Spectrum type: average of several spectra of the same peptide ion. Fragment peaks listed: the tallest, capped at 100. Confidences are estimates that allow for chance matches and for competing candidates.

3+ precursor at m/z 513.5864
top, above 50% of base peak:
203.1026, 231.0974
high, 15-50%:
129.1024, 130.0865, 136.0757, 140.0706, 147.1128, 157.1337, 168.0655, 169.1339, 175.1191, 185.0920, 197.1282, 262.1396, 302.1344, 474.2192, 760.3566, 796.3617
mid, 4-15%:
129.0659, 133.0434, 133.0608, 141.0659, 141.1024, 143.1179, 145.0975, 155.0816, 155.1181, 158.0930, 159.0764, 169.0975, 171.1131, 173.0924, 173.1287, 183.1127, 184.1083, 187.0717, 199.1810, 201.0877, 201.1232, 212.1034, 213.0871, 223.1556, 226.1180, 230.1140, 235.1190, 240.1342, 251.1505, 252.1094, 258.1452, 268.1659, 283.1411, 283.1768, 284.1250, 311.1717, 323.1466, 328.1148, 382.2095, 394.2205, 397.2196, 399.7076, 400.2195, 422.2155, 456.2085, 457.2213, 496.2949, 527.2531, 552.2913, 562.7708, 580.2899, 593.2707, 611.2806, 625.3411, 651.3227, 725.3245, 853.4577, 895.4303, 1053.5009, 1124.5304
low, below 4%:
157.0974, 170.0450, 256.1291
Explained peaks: 147.1128 is y1 +K | 262.1396 is y2 +D | 474.2192 is y4 +PD | 611.2806 is y5 +H | 725.3245 is y6 +N | 796.3617 is y7 +A | 895.4303 is y8 +V | 1053.5009 is y10 +GT | 527.2531 is y10^2 | 1124.5304 is y11 +A | 562.7708 is y11^2 | 231.0974 is b2 +TE | 302.1344 is b3 +A | 129.1024 is y1-H2O | 130.0865 is y1-NH3 | 456.2085 is y4-H2O | 593.2707 is y5-H2O | 213.0871 is b2-H2O | 284.1250 is b3-H2O | 203.1026 is a2 | 129.0659 is internal AG | 141.0659 is internal GT-H2O | 143.1179 is internal VA-CO | 159.0764 is internal GT | 171.1131 is internal VA | 173.0924 is internal EA-CO | 173.1287 is internal TV-CO | 183.1127 is internal TV-H2O | 201.0877 is internal EA | 201.1232 is internal TV | 212.1034 is internal AGT-H2O | 230.1140 is internal AGT | 235.1190 is internal HP | 240.1342 is internal GTV-H2O | 252.1094 is internal NH | 258.1452 is internal GTV | 323.1466 is internal ANH | 328.1148 is internal PDD | 422.2155 is internal VANH
Rank 1: TEALAGTVANHPDDK
Probability correct: 0.99
Modifications: none | Molecular formula: C64H103N19O25 | Calculated mass: 1537.7372 Da | Matched intensity: 57% | Cleavages seen: 11 of 14

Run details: The sample was obtained from Escherichia coli. Precursors were fragmented using HCD.